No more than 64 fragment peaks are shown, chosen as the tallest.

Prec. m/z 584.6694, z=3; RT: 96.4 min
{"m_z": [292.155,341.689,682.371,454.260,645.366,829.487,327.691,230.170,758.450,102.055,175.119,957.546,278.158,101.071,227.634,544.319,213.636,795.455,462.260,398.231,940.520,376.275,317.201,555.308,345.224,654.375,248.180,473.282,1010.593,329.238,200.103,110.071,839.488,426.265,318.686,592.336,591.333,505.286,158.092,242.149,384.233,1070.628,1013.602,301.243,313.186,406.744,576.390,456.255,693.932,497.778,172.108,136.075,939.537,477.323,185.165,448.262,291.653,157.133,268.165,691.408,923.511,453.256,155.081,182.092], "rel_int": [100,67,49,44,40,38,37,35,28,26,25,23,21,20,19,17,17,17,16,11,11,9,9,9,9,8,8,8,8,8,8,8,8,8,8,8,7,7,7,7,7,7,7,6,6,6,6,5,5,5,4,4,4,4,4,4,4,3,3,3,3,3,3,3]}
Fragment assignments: 175.119 y1 +R, 345.224 y3 +GI, 473.282 y4 +Q, 544.319 y5 +A, 645.366 y6 +T, 758.450 y7 +L, 829.487 y8 +A, 957.546 y9 +Q, 1070.628 y10 +I, 317.201 b1 +(+229.16)-S, 454.260 b2 +H, 227.634 b2^2, 292.155 b3^2 +E, 682.371 b4 +V, 341.689 b4^2, 795.455 b5 +I, 398.231 b5^2, 923.511 b6 +Q, 462.260 b6^2, 497.778 b7^2 +A, 158.092 y1-NH3, 456.255 y4-NH3, 939.537 y9-H2O, 940.520 y9-NH3, 453.256 b6-H2O^2, 426.265 a2, 555.308 a3, 654.375 a4, 172.108 int QA-CO, 200.103 int QA, 242.149 int IQ, 313.186 int IQA, 101.071 immonium Q, 102.055 immonium E, 110.071 immonium H, 230.170 whole tag
Proposed sequence: (+229.16)-SHEVIQALTAQGIR, confident
Mods: a TMT 6/10/11-plex tag on the N-terminus
Elemental formula: C73[13C]4H131N22[15N]O23
Precursor mass error: -1.7 ppm
Cleavages seen: 12 of 13
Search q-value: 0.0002
Taxon: Mus musculus
Measured neutral mass: 1750.986 Da

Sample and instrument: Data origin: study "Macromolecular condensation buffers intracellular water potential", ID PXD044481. Derived from Mus musculus. The sample: material: primary lung fibroblasts; tmt channels: control, hypoosmotic, hyperosmotic, low temperature, high temperature (duplicates) mixed in one run. Protease: trypsin. The peptide ions were fragmented by HCD; the mass spectrometer was Q Exactive.